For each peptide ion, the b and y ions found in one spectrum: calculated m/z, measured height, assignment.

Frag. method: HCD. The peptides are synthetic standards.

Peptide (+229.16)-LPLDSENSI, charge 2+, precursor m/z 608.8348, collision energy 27
[132.1019,10.0] y1
[219.1339,46.7] y2
[333.1768,16.7] y3
[343.2543,50.0] b1
[553.3911,36.7] b3
[668.4180,56.7] b4
[755.4501,43.3] b5
[884.4927,100.0] b6
[998.5356,46.7] b7
[1085.5676,10.0] b8

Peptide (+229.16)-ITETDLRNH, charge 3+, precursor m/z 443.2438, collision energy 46
[156.0768,100.0] y1
[270.1197,16.0] y2
[270.1561,6.0] y4(2+)
[343.2543,92.0] b1
[426.2208,18.0] y3
[444.3019,57.0] b2
[539.3049,25.0] y4
[573.3445,26.0] b3
[654.3318,8.0] y5
[674.3922,6.0] b4
[789.4192,19.0] b5

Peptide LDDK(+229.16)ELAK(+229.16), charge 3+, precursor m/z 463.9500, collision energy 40
[229.1183,12.0] b2
[344.1452,4.0] b3
[351.2052,1.0] b4(2+)
[376.2757,43.0] y1
[447.3128,100.0] y2
[523.8524,10.0] y5(2+)
[560.3969,23.0] y3
[581.3658,7.0] y6(2+)
[638.8793,8.0] y7(2+)
[689.4395,4.0] y4
[701.4031,6.0] b4
[830.4457,10.0] b5

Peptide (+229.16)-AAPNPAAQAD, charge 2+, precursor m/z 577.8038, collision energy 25
[134.0448,9.5] y1
[205.0819,12.7] y2
[333.1405,19.1] y3
[372.2444,9.5] b2
[404.1776,9.5] y4
[572.2675,15.9] y6
[583.3401,100.0] b4
[751.4300,50.8] b6
[822.4671,61.9] b7
[950.5257,7.9] b8

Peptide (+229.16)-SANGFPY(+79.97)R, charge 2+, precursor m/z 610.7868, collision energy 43
[175.1190,100.0] y1
[317.2022,39.0] b1
[388.2393,28.0] b2
[418.1486,5.0] y2
[502.2823,24.0] b3
[515.2014,37.0] y3
[559.3038,63.0] b4
[662.2698,9.0] y4
[706.3721,38.0] b5
[719.2913,82.0] y5
[803.4249,3.0] b6
[833.3342,6.0] y6
[904.3713,7.0] y7

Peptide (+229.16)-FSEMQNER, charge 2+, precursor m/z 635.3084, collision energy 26
[175.1190,100.0] y1
[304.1616,8.0] y2
[377.2386,42.0] b1
[418.2045,6.0] y3
[464.2707,14.0] b2
[546.2631,8.0] y4
[593.3132,76.0] b3
[677.3035,61.0] y5
[724.3537,41.0] b4
[852.4123,47.0] b5
[893.3782,61.0] y7
[966.4553,24.0] b6
[1095.4978,78.0] b7

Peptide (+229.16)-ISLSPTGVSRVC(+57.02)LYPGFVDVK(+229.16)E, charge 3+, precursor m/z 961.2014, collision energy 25
[343.2543,27.3] b1
[430.2863,9.1] b2
[505.3183,9.1] y2
[543.3704,9.1] b3
[560.3160,9.1] y8(2+)
[604.3867,45.5] y3
[630.4024,18.2] b4
[800.4581,18.2] b13(2+)
[881.9898,45.5] b14(2+)
[949.5058,9.1] y14(2+)
[1032.5612,9.1] b17(2+)
[1119.6248,27.3] y8
[1126.6010,36.4] y18(2+)
[1139.6088,100.0] b19(2+)
[1170.1169,27.3] y19(2+)
[1189.1429,9.1] b20(2+)
[1226.6591,9.1] y20(2+)
[1270.1750,54.5] y21(2+)

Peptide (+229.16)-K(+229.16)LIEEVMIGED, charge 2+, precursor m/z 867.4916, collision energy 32
[263.0874,2.0] y2
[320.1089,4.0] y3
[433.1929,4.0] y4
[536.3444,55.0] b5(2+)
[564.2334,2.0] y5
[585.8785,100.0] b6(2+)
[587.4281,3.0] b1
[651.3988,95.0] b7(2+)
[700.5121,2.0] b2
[707.9409,19.0] b8(2+)
[736.4515,13.0] b9(2+)
[800.9728,6.0] b10(2+)
[813.5963,2.0] b3
[942.6389,2.0] b4
[1071.6814,7.0] b5
[1170.7499,7.0] b6
[1301.7903,7.0] b7

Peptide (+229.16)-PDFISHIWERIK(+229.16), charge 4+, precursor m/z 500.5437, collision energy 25
[323.2341,6.9] y3(2+)
[376.2757,17.2] y1
[387.7554,6.9] y4(2+)
[404.2468,41.4] y7(3+)
[433.2574,41.4] y8(3+)
[442.2499,37.9] b2
[463.7503,37.9] b6(2+)
[470.9521,6.9] y9(3+)
[480.7950,62.1] y5(2+)
[489.3598,6.9] y2
[504.2717,3.4] b10(3+)
[519.9750,37.9] y10(3+)
[537.3371,86.2] y6(2+)
[589.3184,62.1] b3
[605.8665,55.2] y7(2+)
[649.3826,100.0] y8(2+)
[702.4024,27.6] b4
[705.9246,6.9] y9(2+)
[789.4344,24.1] b5
[926.4933,3.4] b6